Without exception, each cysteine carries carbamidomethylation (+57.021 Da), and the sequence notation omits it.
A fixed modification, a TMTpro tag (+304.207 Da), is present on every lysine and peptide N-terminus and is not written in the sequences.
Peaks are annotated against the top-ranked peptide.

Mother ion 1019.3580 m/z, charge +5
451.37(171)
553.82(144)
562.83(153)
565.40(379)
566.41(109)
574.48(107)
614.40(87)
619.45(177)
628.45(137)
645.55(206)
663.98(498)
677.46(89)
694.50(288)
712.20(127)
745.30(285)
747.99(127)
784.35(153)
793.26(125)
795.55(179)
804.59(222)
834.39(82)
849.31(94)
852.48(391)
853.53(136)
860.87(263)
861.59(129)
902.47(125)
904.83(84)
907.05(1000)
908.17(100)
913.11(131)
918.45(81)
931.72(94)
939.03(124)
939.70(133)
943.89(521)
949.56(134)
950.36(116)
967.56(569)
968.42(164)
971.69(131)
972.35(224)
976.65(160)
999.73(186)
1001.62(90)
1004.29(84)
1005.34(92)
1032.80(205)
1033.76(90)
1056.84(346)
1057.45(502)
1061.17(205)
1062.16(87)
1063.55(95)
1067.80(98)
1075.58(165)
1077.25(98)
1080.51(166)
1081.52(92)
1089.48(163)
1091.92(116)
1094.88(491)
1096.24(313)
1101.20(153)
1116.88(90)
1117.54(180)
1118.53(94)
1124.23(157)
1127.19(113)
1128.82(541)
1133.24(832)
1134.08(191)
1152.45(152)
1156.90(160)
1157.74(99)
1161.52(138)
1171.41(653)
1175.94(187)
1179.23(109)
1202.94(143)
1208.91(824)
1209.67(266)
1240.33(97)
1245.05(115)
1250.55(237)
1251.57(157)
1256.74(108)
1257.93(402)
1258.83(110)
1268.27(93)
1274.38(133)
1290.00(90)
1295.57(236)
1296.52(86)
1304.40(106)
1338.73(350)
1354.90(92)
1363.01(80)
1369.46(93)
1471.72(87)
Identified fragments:
m/z 1133.24: b27^3
m/z 1208.91: b29^3
m/z 1171.41: b28^3
m/z 967.56: y6
m/z 663.98: b10^2
m/z 1094.88: b26^3
m/z 1257.93: b30^3
m/z 852.48: y5
m/z 565.40: y2
m/z 1338.73: b32^3
m/z 1096.24: y24^3
m/z 694.50: y3
m/z 1209.67: y8
m/z 804.59: b13^2
m/z 1175.94: b21^2
m/z 795.55: y4
m/z 451.37: y1
m/z 968.42: y6 13C
m/z 976.65: b17^2
m/z 628.45: b9^2
m/z 853.53: y5 13C
m/z 949.56: y6-18
m/z 747.99: b12^2
m/z 566.41: y2 13C
m/z 1304.40: b23^2
m/z 1240.33: b22^2
m/z 1063.55: y7-17
m/z 677.46: y3-17
Best hit: AVDHINSTIAPALISSGLSVVEQEKLDNLM[Oxidation]LELDGTENK
Posterior probability: 99%
Other candidates: none close
Mods: oxidation on M30 | Bond coverage: 22 of 38 | From protein: Gamma-enolase (ENO2, P09104) | Protein's organism: Homo sapiens | Observed mass: 5091.754 Da | Residues whose order the peaks leave open: A1-I9, P11-A12, I14-S15, S16-G17, L18-V21, E24-L26

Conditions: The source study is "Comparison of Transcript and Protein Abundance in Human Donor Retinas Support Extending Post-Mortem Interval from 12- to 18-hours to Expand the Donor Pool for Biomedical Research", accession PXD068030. In terms of species, the sample is from Homo sapiens. Experimental condition: material: retina (macular punch inferior to fovea); mixed in multiplex: post-mortem interval 12 h and 18 h, 7 donors; fraction: high pH fraction 30% acetonitrile. For digestion, trypsin was used. Acquired on Orbitrap Eclipse with CID. Low-resolution MS/MS; allow 0.5 m/z on fragment masses.